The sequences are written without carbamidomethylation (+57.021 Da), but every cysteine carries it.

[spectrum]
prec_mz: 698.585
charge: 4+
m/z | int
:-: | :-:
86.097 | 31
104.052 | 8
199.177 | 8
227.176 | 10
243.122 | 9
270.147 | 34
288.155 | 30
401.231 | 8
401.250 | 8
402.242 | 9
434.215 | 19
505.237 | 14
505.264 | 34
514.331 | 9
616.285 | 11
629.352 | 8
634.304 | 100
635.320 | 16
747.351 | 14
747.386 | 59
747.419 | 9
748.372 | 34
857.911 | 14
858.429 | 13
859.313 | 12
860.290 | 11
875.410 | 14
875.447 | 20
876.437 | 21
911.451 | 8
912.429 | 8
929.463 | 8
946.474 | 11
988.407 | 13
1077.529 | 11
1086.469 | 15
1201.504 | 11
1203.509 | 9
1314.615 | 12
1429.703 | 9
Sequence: SSILLDVKPWDDETDMAQLEACVR
Estimated probability: 90%
Matched intensity: 62% | Source protein: Elongation factor 1-delta (EEF1D, P29692) | Position in protein: 196-219 | Neutral mass: 2790.311 Da | Order not fixed by the main ion series: S1-I3, V7-D15, C22-R24
Assigned peaks:
- imm(L/I), 86.097
- imm(M), 104.052
- internal-IL, 227.176
- b3-H2O, 270.147
- b3, 288.155
- b4, 401.250
- y3, 434.215
- y4, 505.264
- b5, 514.331
- y5-H2O, 616.285
- b6, 629.352
- y5, 634.304
- y6, 747.386
- b15^2+, 857.911
- y7-NH3, 858.429
- y7, 875.447
- y8-NH3, 929.463
- y8, 946.474
- y9, 1077.529

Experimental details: Sampled organism(s): Homo sapiens. Deep one-shot shotgun proteome profiling of an adult human dermal fibroblast cell line using a two-meter monolithic silica C18 capillary column without prefractionation. Triplicate measurements were merged to build a customised protein database for a project on iPS cells. The digesting enzyme was trypsin. Acquired on TripleTOF 5600.